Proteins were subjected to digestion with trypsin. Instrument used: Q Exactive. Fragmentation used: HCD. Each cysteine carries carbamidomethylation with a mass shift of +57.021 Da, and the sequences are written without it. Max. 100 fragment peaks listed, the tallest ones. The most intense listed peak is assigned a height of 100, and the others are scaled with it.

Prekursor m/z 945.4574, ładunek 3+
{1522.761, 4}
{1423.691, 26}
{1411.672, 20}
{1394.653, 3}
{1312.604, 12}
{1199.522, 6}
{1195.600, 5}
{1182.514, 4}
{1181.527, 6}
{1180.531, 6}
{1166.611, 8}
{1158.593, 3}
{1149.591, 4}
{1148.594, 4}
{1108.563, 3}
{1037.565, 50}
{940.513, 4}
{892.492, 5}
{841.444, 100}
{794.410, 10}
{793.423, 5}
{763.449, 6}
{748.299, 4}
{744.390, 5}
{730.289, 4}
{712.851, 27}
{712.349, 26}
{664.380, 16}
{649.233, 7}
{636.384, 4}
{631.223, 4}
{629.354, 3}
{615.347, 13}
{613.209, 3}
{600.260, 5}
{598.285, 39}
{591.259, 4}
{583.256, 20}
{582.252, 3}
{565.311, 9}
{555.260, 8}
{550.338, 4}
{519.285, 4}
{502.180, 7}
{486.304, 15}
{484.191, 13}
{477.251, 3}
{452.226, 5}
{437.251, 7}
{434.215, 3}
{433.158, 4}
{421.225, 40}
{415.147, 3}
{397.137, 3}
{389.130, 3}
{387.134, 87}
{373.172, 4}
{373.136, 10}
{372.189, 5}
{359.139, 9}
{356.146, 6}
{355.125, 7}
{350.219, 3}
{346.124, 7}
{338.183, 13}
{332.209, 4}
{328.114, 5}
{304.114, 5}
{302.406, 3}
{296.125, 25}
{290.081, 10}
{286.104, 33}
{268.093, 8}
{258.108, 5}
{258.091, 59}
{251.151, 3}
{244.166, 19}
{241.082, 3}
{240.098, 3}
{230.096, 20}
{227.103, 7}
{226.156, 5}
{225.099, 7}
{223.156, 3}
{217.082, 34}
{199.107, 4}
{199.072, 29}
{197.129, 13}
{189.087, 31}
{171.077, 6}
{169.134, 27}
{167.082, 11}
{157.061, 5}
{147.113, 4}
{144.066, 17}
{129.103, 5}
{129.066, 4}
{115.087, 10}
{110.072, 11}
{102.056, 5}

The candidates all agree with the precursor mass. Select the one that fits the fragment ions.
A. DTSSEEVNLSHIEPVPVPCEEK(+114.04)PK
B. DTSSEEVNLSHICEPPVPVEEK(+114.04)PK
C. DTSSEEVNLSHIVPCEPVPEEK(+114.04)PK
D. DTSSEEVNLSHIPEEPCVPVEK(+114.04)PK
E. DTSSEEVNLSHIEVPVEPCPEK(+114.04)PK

DTSSEEVNLSHIVPCEPVPEEK(+114.04)PK, option C.

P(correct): 99%
Peaks accounted for:
ion	m/z
immonium E	102.056
immonium H	110.072
y1-H2O	129.103
y1	147.113
int. VP-CO	169.134
a2	189.087
int. VP	197.129
b2-H2O	199.072
int. EP-CO	199.107
b2	217.082
int. HI-CO	223.156
int. SH	225.099
y2-H2O	226.156
int. EP	227.103
int. PC-CO	230.096
y2	244.166
int. HI	251.151
int. PC	258.091
b3-H2O	286.104
int. CE	290.081
b3	304.114
int. SEE-H2O	328.114
int. LSH	338.183
int. SEE	346.124
int. HIV	350.219
int. PEE	356.146
int. EK(+114.04)	372.189
b4-H2O	373.136
int. PCE	387.134
y6^2+	421.225
int. SSEE	433.158
int. SHIV	437.251
int. NLSH	452.226
int. PCEP	484.191
y3	486.304
b5-H2O	502.180
y8^2+	519.285
int. PCEPV	583.256
b11-H2O^2+	591.259
int. PEEK(+114.04)	598.285
b11^2+	600.260
y4	615.347
b6-H2O	631.223
b6	649.233
y11^2+	712.349
y11^2+ 13C	712.851
b7-H2O	730.289
y5	744.390
b7	748.299
int. PVPEEK(+114.04)	794.410
y6	841.444
y7	940.513
y8	1037.565
y9-H2O	1148.594
y9-NH3	1149.591
y9	1166.611
b11	1199.522
b12	1312.604
b13-NH3	1394.653
b13	1411.672
y11	1423.691
y12	1522.761